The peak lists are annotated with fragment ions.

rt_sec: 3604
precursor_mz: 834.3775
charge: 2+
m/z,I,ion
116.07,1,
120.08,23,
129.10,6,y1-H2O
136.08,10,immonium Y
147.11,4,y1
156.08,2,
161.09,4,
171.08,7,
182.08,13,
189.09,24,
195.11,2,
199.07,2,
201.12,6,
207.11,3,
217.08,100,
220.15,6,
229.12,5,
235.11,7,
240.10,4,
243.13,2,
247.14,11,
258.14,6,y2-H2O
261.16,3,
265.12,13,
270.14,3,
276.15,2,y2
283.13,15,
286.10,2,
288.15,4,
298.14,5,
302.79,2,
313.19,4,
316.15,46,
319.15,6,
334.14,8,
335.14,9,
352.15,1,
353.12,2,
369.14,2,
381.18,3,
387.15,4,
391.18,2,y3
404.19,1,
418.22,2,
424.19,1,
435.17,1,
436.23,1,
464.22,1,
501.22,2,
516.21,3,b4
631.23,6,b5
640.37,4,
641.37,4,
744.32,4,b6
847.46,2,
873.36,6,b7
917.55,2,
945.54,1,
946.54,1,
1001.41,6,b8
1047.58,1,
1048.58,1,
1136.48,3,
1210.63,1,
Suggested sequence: RDEDDLEQYLDEK
Posterior probability: 90%
Chemical formula: C69H106N18O30
Calculated monoisotopic mass: 1666.7322 Da
Precursor error: +4.9 ppm
Protein match: Transcription factor SPN1 (SPN1, Q06505)
Location: 145-157
Taxon: Saccharomyces cerevisiae
Measured neutral mass: 1666.740 Da

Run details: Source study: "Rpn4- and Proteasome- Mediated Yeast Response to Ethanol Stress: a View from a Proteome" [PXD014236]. Origin (species): Saccharomyces cerevisiae. Sample conditions: medium: YPD. Peptides were produced with trypsin as the protease. Data were collected on Q Exactive HF.